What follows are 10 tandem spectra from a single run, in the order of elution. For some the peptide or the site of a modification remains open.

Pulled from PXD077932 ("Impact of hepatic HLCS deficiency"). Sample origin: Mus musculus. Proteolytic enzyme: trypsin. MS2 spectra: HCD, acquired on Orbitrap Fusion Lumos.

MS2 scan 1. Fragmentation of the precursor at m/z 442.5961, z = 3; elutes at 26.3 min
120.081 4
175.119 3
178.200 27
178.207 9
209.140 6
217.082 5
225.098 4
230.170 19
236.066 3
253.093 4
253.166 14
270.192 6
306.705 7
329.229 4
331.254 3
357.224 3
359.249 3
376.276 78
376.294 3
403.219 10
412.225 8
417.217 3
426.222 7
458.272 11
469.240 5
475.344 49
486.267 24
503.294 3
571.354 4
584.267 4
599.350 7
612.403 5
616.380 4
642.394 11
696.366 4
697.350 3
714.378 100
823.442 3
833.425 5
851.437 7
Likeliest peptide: LRSEIDHVK[TMT6plex], firm, 99%
Precursor mass error: -0.1 ppm; Matched intensity: 80%; Backbone bonds with an ion: 7 of 8
Peak assignments:
b6 714.378
y1 376.276
y2 475.344
b4 486.267
whole tag 230.170
b2-NH3 253.166
a4 458.272
b7 851.437
b7^2 426.222
y3^2 306.705
b5 599.350
b2 270.192
internal-SE 217.082
b7-H2O 833.425
b4-NH3 469.240
y3 612.403
b6-H2O 696.366
a3 329.229
a5 571.354
internal-DH-CO 225.098
internal-DH 253.093
b7-H2O^2 417.217
a7 823.442
y1-NH3 359.249
b3 357.224
b6-NH3 697.350

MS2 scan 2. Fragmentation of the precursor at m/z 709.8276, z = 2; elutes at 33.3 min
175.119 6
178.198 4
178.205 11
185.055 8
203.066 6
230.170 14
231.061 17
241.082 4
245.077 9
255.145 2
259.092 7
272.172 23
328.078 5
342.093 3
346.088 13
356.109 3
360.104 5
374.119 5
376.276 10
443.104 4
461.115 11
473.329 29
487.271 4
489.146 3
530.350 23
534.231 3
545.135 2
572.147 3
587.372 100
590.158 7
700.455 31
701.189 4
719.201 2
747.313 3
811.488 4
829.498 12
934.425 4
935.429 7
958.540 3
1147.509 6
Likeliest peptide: DDDDEEIGGPK[TMT6plex], firm, 99%
Precursor mass error: -0.4 ppm; Matched intensity: 80%; Backbone bonds with an ion: 9 of 10
Peak assignments:
y4 587.372
y5 700.455
y2 473.329
y3 530.350
b2 231.061
whole tag 230.170
b3 346.088
y6 829.498
b4 461.115
y1 376.276
internal-DE 245.077
internal-EE 259.092
b5 590.158
a2 203.066
internal-DEE 374.119
internal-DDE 360.104
b3-H2O 328.078
b4-H2O 443.104
b6-H2O 701.189
internal-EE-H2O 241.082
y6-H2O 811.488
internal-DDEE 489.146
b5-H2O 572.147
internal-DEE-H2O 356.109
internal-DDE-H2O 342.093
y7 958.540
b6 719.201

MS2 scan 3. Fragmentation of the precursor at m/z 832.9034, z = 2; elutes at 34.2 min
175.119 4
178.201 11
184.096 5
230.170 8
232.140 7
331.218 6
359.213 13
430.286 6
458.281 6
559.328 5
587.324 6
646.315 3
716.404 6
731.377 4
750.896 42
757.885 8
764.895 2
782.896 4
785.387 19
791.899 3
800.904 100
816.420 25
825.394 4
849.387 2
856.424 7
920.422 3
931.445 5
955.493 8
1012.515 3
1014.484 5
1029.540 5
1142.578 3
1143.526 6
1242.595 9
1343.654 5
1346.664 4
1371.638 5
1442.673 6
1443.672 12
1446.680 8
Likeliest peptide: [TMT6plex]-EVEM[Oxidation]DAVGK[Succinyl]EGR, good, 90%
Precursor mass error: -0.2 ppm; Matched intensity: 65%; Backbone bonds with an ion: 9 of 11
Peak assignments:
p-CH4SO^2 800.904
y7 816.420
b5-CH4SO 785.387
b1 359.213
y11-CH4SO 1242.595
whole tag 230.170
b7-CH4SO 955.493
b6-CH4SO 856.424
y2 232.140
b3 587.324
a2 430.286
y10-CH4SO 1143.526
b2 458.281
a1 331.218
a3 559.328
y9-CH4SO 1014.484
y8 931.445
y1 175.119
y5 646.315
b8-CH4SO 1012.515
b6 920.422
b5 849.387

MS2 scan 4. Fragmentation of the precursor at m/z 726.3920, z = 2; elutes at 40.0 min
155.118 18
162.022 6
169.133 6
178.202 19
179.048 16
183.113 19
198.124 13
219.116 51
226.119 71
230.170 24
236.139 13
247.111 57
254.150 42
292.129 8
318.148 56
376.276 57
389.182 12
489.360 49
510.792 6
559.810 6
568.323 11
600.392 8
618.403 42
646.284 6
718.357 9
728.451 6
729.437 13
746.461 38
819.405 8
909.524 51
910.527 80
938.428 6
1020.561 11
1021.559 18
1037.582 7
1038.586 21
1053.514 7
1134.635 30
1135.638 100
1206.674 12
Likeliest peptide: M[Oxidation]VAPQYQELK[TMT6plex], firm, 99%
Precursor mass error: +0.1 ppm; Matched intensity: 65%; Backbone bonds with an ion: 8 of 9
Peak assignments:
internal-PQ 226.119
b2 247.111
y1 376.276
b3 318.148
y5 909.524
a2 219.116
y2 489.360
b3-CH4SO 254.150
y3 618.403
y4 746.461
y7 1134.635
whole tag 230.170
b2-CH4SO 183.113
internal-PQ-CO 198.124
y4-NH3 729.437
internal-PQY 389.182
y6-NH3 1020.561
internal-QY 292.129
y3-H2O 600.392
y6 1037.582
y4-H2O 728.451
internal-PQYQE 646.284

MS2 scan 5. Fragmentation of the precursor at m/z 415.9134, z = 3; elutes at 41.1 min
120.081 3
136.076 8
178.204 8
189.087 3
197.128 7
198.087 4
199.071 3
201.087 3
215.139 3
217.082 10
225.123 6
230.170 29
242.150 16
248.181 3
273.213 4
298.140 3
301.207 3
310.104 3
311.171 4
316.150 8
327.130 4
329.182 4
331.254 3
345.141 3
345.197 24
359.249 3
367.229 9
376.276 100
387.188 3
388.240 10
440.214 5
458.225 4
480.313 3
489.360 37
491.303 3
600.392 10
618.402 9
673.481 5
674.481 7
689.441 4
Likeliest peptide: LQSEVAELK[TMT6plex], firm, 99%
Precursor mass error: +0.4 ppm; Matched intensity: 71%; Backbone bonds with an ion: 7 of 8
Peak assignments:
y1 376.276
y2 489.360
whole tag 230.170
b2 242.150
internal-SE 217.082
y3-H2O 600.392
y3 618.402
internal-SEV 316.150
b2-NH3 225.123
b4-H2O 440.214
internal-QSE-H2O 327.130
y4 689.441
b3 329.182
b3-H2O 311.171
b4 458.225
internal-AE 201.087
internal-QSE 345.141
y1-NH3 359.249
internal-SE-H2O 199.071
internal-SE-CO 189.087
internal-SEV-H2O 298.140
internal-SEVA 387.188

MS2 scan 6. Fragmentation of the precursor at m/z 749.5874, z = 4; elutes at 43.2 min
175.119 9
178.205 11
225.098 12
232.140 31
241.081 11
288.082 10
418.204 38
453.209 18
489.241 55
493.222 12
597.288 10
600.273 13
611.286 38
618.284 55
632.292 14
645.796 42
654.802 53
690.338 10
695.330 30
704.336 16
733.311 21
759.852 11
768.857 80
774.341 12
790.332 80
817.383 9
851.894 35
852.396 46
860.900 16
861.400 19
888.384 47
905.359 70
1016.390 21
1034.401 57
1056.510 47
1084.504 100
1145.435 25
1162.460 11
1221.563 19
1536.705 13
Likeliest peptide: [TMT6plex]-HTC[Carbamidomethyl]EQ[Deamidated]GDGVGPYGWEFHDGRTFGR, tentative, 40%; else [TMT6plex]-HTC[Carbamidomethyl]EQGDGVGPYGWEFHDGRTFGR picked at isotope +1, speculative, 10%
A deamidated peptide is hard to tell from a heavier isotope of the unmodified one.
Peak assignments for the first candidate:
y10^2 611.286
y2 232.140
y11-H2O^2 695.330
y10 1221.563
y11^2 704.336
y1 175.119

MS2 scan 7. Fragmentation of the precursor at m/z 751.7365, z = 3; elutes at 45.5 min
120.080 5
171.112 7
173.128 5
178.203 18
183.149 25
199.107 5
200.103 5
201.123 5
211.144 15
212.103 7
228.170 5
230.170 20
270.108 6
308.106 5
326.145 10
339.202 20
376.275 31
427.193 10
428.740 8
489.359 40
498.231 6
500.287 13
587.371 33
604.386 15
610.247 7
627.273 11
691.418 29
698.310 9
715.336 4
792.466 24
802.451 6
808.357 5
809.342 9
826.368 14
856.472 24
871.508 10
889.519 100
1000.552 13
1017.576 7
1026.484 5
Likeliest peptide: VTPNNTAEAQPLQPTSDLK[TMT6plex], firm, 99%
Precursor mass error: +1.1 ppm; Matched intensity: 74%; Backbone bonds with an ion: 9 of 18
Peak assignments:
y6 889.519
y2 489.359
y1 376.275
y4 691.418
internal-PL-CO 183.149
y5 792.466
whole tag 230.170
internal-QPL 339.202
y3 604.386
internal-PL 211.144
y7-NH3 1000.552
y7-H2O^2 500.287
internal-PNNTAE 627.273
internal-PNN 326.145
y6-H2O 871.508
internal-TPNN 427.193
internal-TP-CO 171.112
internal-PN 212.103
y7 1017.576
internal-PNNTA 498.231
a2 173.128
b10 1026.484
internal-TP 199.107
b2 201.123
internal-AQ 200.103

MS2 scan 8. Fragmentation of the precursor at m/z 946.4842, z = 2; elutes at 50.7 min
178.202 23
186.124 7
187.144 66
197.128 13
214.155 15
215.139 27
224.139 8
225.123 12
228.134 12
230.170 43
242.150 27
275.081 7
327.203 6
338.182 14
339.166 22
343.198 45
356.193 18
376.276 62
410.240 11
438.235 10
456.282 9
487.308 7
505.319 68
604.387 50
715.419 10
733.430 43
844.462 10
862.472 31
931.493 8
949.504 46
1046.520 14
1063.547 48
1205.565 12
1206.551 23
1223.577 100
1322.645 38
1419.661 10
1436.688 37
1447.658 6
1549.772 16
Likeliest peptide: TIQLNVC[Carbamidomethyl]NSEEVEK[TMT6plex], firm, 99%
Precursor mass error: -1.1 ppm; Matched intensity: 89%; Backbone bonds with an ion: 12 of 13
Peak assignments:
y8 1223.577
y2 505.319
a2 187.144
y1 376.276
y3 604.387
y7 1063.547
y6 949.504
b3 343.198
y4 733.430
whole tag 230.170
y9 1322.645
y10 1436.688
y5 862.472
b2 215.139
internal-IQ 242.150
y8-NH3 1206.551
internal-QLN 356.193
y11 1549.772
internal-IQ-CO 214.155
y7-NH3 1046.520
b2-H2O 197.128
internal-LN 228.134
y8-H2O 1205.565
y4-H2O 715.419
y10-NH3 1419.661
y5-H2O 844.462
b4 456.282
y6-H2O 931.493
internal-C[Carbamidomethyl]N 275.081
y2-H2O 487.308
internal-LNV 327.203

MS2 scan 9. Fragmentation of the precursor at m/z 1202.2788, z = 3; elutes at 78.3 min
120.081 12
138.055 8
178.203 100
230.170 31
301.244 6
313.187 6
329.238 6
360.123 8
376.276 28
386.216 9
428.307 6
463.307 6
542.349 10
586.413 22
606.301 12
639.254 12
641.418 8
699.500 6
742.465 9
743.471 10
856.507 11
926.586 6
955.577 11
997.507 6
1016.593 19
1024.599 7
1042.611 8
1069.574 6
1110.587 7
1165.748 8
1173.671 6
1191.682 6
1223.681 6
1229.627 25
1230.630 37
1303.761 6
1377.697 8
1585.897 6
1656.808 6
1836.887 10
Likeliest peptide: [TMT6plex]-VVNVTGGVSFLNSVTPM[Oxidation]DYFPGLNLEGYPNR picked at isotope +3, fair, 65%; else [TMT6plex]-VVNVTGGVSFLN[Deamidated]SVTPM[Oxidation]DYFPGLNLEGYPNR picked at isotope +2, speculative, 15%; else [TMT6plex]-VVNVTGGVSFLNSVTPM[Oxidation]DYFPGLN[Deamidated]LEGYPNR picked at isotope +2, speculative, 5%
A deamidated peptide is hard to tell from a heavier isotope of the unmodified one.
Peak assignments for the first candidate:
y11 isotope 1230.630
whole tag 230.170
y11 1229.627
imm(F) 120.081
y5 606.301
b7 856.507
b8 955.577
b3 542.349
b5 isotope 743.471
b5 742.465
y3 386.216
internal-PM[Oxidation]D 360.123
b4 641.418
b9 1042.611
b9-H2O 1024.599
a1 301.244
b1 329.238
b2 428.307
internal-VNV 313.187

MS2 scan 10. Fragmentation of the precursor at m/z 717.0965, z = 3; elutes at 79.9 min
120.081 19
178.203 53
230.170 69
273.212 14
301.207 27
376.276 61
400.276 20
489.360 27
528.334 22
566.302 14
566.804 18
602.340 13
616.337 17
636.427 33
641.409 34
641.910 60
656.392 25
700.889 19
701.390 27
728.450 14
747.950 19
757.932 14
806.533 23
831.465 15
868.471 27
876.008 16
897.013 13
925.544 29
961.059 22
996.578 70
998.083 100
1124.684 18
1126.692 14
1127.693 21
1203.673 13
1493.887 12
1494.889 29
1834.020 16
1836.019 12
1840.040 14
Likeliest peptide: unknown